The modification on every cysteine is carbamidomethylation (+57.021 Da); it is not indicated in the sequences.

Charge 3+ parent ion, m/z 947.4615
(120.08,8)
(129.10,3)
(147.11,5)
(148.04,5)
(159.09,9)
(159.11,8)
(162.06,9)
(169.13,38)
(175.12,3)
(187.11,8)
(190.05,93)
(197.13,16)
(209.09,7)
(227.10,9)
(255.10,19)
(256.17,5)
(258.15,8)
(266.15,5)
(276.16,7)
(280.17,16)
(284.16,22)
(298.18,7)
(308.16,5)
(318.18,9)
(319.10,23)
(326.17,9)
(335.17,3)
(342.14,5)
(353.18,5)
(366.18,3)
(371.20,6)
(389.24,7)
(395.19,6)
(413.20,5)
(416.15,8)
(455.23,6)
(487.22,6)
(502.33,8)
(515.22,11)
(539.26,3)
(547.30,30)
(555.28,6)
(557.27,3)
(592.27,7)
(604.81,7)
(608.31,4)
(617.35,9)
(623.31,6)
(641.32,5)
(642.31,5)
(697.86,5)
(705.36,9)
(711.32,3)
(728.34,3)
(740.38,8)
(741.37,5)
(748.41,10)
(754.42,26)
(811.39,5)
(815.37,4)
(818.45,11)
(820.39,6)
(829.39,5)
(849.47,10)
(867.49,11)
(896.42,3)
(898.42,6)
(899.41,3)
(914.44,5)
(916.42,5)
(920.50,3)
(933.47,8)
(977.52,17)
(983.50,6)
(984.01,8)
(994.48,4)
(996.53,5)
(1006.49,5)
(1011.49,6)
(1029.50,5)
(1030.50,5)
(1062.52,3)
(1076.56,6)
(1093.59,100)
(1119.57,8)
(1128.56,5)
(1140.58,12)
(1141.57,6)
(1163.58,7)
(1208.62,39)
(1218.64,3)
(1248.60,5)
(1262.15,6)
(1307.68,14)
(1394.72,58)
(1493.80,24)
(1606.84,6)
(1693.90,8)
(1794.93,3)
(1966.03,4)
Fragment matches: {"y9": 1093.59, "b1": 190.05, "y12": 1394.72, "y10": 1208.62, "internal PV-CO": 169.13, "y9++": 547.30, "y6": 754.42, "y13": 1493.80, "b2": 319.10, "internal PVS": 284.16, "b2-CH4SO": 255.10, "internal PV": 197.13, "y11": 1307.68, "b4": 515.22, "y7": 867.49, "internal EPV": 326.17, "internal EP": 227.10, "y5": 617.35, "internal PEIHDL": 705.36, "imm. W": 159.09, "a1": 162.06, "y4": 502.33, "y15": 1693.90, "internal VS": 187.11, "b3": 416.15, "internal VS-CO": 159.11, "y2-H2O": 258.15, "y3": 389.24, "y2": 276.16, "internal EP-H2O": 209.09, "y21++": 1163.58, "internal PEIHD": 592.27, "y10++": 604.81, "a4": 487.22, "y19++": 1076.56, "y18++": 983.50, "internal PVSS": 371.20, "y12++": 697.86, "internal PVS-H2O": 266.15, "internal EPV-H2O": 308.16, "y1": 147.11, "internal EPVS": 413.20, "y8": 996.53, "y18": 1966.03, "y1-H2O": 129.10, "y16": 1794.93, "internal IHD": 366.18}
Likeliest peptide: (ac)-M(ox)EPVSSWGNTSLVSVDPEIHDLIEK
Confidence: 0.99
Elemental formula: C124H194N30O44S; Calculated mass: 2839.3586 Da; Precursor error: +1.4 ppm; Matched intensity: 70%; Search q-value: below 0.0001; Residues whose order the peaks leave open: G8-N9, S11-L12

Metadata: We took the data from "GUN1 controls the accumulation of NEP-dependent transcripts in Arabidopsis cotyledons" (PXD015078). The sample was sourced from Arabidopsis thaliana. Cleaved with trypsin. Data were collected on Q Exactive.